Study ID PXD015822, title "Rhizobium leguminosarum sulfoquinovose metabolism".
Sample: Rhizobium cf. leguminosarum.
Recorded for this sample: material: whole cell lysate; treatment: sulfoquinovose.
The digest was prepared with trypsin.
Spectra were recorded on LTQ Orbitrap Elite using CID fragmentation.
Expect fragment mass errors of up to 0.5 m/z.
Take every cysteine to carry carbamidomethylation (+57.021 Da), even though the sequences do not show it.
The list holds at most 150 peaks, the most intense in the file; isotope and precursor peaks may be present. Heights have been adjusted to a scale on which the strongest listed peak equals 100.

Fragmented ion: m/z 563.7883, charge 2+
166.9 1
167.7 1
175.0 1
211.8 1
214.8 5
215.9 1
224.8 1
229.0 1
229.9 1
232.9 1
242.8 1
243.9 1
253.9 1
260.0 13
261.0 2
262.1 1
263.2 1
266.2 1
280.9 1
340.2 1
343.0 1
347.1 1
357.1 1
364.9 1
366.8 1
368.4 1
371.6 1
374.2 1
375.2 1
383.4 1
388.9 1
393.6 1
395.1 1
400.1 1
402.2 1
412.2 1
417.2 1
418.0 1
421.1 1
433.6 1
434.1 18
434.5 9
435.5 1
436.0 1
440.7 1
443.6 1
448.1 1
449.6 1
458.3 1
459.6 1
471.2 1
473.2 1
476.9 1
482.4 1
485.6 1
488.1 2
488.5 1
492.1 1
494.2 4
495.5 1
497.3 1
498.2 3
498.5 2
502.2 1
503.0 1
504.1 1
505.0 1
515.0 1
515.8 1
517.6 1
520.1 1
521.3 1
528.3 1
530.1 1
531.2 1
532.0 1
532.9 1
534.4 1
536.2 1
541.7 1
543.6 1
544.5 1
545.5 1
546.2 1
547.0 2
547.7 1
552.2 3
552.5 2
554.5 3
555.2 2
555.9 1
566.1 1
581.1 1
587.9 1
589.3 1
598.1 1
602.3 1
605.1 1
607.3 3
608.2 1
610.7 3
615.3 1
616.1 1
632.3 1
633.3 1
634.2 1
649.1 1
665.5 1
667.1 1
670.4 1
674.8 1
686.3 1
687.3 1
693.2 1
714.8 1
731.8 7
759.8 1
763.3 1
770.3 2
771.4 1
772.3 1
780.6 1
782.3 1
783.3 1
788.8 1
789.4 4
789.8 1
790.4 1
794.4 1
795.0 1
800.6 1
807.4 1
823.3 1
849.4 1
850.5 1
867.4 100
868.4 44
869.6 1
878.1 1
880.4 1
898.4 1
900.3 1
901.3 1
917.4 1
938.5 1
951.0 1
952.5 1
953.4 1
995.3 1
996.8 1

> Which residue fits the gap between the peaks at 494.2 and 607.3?
The distance between the peaks is 113.1, which fits the residue mass of leucine or isoleucine (L/I), 113.1.

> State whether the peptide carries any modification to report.
No, none.

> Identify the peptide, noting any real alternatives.
MKPYIFGDR (0.99)

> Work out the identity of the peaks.
ion	m/z
y4	494.2
y5	607.3
y7	867.4
y7++	434.1
y8++	498.2
b2	260.0
y5 13C	608.2
y7 13C	868.4